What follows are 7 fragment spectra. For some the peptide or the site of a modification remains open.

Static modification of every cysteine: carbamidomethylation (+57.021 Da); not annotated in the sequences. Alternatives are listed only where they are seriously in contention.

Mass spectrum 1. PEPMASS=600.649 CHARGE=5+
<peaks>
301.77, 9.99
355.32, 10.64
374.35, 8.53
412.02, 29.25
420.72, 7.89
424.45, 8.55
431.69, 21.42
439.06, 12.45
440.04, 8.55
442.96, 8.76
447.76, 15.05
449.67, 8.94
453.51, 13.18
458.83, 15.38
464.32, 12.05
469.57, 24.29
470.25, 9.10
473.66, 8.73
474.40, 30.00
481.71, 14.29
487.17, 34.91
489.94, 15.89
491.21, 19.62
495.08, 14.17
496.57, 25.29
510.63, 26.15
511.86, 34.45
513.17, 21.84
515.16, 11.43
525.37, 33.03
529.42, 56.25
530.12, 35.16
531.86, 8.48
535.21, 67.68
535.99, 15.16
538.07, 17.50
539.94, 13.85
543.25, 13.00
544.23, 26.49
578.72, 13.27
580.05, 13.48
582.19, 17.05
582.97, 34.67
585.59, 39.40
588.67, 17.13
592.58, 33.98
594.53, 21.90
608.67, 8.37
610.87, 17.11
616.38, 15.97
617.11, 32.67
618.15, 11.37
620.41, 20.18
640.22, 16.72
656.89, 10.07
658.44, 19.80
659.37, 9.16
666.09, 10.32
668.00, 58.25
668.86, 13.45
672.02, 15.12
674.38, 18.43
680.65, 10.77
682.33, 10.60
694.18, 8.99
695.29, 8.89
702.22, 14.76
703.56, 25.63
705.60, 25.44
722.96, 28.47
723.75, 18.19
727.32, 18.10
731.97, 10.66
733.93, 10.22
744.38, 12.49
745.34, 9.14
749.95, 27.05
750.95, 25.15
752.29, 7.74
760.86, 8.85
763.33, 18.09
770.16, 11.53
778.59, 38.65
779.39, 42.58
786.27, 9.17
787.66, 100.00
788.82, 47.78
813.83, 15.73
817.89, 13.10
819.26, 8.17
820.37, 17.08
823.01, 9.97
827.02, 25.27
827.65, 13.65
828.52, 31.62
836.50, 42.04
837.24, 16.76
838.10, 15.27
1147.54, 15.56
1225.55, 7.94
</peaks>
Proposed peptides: no confident match

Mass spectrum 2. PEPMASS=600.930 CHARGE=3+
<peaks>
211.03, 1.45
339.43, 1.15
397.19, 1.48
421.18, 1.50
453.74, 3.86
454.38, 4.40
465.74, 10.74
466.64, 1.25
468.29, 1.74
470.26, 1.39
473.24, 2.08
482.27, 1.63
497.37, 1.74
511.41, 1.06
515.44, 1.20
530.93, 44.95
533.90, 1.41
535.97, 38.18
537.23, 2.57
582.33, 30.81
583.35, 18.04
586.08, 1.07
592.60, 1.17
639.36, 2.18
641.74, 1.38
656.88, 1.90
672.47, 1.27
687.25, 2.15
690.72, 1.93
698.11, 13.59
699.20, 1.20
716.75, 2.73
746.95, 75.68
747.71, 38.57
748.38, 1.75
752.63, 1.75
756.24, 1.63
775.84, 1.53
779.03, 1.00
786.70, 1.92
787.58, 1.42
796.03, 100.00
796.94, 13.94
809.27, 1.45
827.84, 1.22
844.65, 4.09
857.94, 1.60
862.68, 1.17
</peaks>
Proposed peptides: {"LPPLY[Phospho]DFTREFS[Phospho]R": "45%", "LPPLY[Phospho]DFT[Phospho]REFSR": "5%", "LPPLYDFT[Phospho]REFS[Phospho]R": "5%"}
Same sequence; the site is what is uncertain.
What each peak is for the leading candidate: 530.93 [y11³⁺ or y12-H3PO4³⁺] | 698.11 [y10-H3PO4²⁺] | 746.95 [y11-H3PO4²⁺ or y10²⁺] | 796.03 [y11²⁺] | 844.65 [y12²⁺]

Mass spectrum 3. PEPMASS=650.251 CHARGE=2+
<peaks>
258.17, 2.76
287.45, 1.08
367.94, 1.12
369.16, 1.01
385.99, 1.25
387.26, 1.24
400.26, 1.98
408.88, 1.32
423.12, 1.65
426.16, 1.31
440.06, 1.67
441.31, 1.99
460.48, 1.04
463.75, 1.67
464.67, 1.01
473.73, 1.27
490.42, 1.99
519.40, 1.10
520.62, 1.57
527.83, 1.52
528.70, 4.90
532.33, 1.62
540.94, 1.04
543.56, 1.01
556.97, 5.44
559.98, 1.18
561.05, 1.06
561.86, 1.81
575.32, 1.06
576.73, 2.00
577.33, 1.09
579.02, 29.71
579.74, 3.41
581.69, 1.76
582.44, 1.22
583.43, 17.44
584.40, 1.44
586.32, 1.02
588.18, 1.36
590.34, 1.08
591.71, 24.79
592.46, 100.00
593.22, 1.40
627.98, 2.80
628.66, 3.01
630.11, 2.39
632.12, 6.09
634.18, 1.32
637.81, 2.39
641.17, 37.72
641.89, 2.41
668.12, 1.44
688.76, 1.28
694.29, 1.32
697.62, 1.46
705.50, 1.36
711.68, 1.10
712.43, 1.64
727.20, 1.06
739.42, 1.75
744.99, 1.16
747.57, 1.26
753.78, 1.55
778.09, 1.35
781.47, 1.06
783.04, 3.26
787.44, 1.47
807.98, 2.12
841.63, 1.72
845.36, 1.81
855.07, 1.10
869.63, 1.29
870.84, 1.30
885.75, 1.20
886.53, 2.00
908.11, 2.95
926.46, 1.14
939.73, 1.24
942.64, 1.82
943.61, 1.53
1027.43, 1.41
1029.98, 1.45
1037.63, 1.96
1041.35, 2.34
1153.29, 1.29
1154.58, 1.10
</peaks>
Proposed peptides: none found

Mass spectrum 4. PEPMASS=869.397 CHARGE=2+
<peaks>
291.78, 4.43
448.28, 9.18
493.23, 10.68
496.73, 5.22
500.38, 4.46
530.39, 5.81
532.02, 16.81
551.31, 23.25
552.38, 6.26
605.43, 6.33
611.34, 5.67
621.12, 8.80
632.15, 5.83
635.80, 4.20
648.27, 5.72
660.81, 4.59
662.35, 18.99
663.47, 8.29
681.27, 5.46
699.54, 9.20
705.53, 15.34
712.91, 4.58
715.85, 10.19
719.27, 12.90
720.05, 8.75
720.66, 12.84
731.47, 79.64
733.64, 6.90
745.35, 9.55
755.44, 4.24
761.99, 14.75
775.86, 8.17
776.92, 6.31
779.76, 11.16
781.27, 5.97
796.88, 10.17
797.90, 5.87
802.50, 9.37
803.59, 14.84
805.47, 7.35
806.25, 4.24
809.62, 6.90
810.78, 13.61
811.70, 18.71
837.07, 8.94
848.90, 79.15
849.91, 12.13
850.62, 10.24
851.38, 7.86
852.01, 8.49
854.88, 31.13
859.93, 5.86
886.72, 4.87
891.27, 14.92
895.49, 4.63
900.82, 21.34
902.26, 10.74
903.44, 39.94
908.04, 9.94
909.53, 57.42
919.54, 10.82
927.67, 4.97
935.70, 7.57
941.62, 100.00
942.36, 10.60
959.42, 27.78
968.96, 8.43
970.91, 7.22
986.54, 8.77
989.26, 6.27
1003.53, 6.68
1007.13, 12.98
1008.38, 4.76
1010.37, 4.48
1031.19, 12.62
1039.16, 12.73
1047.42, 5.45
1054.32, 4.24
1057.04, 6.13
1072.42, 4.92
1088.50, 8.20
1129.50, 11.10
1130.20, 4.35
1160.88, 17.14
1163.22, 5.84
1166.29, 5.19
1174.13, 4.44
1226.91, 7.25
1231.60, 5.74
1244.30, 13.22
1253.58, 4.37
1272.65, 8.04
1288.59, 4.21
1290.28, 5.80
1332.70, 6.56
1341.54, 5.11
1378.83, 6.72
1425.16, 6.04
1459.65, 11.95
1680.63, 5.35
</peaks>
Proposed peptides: {"EALS[Phospho]QGLDLPWWDK": "99%"}
What each peak is: 448.28 [y3] | 648.27 [b6-H2O] | 681.27 [b7-H3PO4] | 712.91 [y11²⁺] | 731.47 [y5] | 909.53 [b9-H3PO4] | 942.36 [y7-NH3] | 959.42 [y7] | 989.26 [b9-H2O] | 1072.42 [y8] | 1129.50 [y9] | 1272.65 [b11-H2O] | 1378.83 [b12-H3PO4] | 1459.65 [b12-NH3]

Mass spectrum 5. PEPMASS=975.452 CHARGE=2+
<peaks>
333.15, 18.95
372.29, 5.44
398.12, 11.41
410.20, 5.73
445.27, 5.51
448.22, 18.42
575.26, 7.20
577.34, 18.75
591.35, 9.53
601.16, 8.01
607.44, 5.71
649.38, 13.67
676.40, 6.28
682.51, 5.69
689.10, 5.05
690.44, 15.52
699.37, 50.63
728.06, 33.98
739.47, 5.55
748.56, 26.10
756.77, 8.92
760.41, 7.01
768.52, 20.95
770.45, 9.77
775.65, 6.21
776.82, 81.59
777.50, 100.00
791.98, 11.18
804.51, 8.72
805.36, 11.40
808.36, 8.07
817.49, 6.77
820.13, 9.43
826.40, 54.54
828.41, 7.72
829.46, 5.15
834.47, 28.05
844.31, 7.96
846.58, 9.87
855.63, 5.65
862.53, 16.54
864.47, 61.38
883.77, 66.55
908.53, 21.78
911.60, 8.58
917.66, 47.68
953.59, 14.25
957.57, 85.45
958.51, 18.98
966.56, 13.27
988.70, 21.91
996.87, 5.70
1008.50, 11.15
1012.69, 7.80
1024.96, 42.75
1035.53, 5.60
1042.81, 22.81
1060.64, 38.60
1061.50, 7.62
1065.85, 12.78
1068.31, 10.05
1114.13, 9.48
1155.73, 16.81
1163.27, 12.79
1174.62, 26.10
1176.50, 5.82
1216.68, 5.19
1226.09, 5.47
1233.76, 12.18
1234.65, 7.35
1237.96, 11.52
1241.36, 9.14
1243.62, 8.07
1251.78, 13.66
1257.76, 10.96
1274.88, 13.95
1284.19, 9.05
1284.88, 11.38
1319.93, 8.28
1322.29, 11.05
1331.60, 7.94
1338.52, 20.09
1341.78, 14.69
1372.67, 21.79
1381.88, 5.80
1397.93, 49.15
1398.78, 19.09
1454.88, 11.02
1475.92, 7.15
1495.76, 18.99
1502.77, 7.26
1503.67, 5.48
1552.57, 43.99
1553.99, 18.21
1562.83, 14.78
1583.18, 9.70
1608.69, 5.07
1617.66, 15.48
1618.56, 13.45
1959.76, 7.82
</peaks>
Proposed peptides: no peptide assigned

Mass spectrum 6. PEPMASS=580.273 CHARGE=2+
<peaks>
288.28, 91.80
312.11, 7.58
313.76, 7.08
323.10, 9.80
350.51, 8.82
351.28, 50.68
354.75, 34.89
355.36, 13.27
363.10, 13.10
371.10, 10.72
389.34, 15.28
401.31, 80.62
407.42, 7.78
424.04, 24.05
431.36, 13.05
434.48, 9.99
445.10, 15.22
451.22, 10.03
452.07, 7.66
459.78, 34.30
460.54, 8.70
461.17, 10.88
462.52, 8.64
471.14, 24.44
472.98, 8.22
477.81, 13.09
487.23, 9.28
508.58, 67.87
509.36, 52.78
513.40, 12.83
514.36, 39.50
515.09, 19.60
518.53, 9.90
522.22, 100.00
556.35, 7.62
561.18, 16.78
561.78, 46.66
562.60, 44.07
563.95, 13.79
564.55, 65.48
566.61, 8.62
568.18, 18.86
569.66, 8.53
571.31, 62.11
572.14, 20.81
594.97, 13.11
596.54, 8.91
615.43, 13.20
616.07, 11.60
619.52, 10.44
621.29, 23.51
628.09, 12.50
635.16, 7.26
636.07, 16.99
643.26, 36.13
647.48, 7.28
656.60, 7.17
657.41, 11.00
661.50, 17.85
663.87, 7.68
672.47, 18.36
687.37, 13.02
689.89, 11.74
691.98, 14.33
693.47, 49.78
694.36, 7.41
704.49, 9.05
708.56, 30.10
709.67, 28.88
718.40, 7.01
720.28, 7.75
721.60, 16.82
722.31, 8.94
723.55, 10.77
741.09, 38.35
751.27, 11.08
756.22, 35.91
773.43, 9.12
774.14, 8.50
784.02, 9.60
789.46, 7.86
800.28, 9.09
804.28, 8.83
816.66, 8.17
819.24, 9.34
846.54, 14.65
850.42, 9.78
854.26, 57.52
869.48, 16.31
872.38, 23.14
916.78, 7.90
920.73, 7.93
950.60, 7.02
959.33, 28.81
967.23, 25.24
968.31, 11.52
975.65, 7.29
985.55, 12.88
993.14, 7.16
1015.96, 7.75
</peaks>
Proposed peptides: {"EAS[Phospho]VEYILR": "65%"}
What each peak is: 288.28 [y2] | 401.31 [y3] | 564.55 [y4] | 571.31 [precursor-H2O²⁺] | 693.47 [y5] | 694.36 [y5+i] | 872.38 [b7] | 985.55 [b8]

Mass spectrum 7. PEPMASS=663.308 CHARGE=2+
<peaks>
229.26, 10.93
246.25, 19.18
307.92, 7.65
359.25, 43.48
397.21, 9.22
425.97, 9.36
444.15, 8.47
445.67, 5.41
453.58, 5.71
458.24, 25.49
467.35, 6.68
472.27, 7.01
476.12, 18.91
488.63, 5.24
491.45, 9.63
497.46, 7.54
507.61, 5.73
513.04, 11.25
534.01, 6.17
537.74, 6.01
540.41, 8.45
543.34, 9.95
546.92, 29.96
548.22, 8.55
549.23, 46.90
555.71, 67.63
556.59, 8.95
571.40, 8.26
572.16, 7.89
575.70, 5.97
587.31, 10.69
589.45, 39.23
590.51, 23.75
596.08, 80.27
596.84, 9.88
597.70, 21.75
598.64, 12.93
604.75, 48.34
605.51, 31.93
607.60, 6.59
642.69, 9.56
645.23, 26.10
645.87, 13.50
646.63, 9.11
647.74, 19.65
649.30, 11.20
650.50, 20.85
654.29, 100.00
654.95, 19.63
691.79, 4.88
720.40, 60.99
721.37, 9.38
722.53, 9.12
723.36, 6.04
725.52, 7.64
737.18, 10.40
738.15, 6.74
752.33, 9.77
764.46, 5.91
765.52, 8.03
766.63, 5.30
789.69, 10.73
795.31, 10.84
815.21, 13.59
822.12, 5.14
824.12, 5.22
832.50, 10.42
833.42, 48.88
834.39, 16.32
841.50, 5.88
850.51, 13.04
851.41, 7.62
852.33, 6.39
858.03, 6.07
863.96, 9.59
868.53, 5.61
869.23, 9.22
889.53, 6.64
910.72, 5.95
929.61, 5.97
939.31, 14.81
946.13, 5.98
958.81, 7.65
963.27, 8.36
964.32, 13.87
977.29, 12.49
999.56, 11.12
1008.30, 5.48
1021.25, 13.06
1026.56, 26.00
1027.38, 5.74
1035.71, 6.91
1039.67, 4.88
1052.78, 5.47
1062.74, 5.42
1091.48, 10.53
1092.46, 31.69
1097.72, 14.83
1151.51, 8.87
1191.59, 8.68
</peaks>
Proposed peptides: no peptide assigned

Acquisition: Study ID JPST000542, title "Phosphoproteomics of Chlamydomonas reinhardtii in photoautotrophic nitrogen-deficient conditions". Proteins were subjected to digestion with trypsin. Measurements were performed with LTQ Orbitrap as the instrument. Low-resolution MS/MS; allow 0.5 m/z on fragment masses.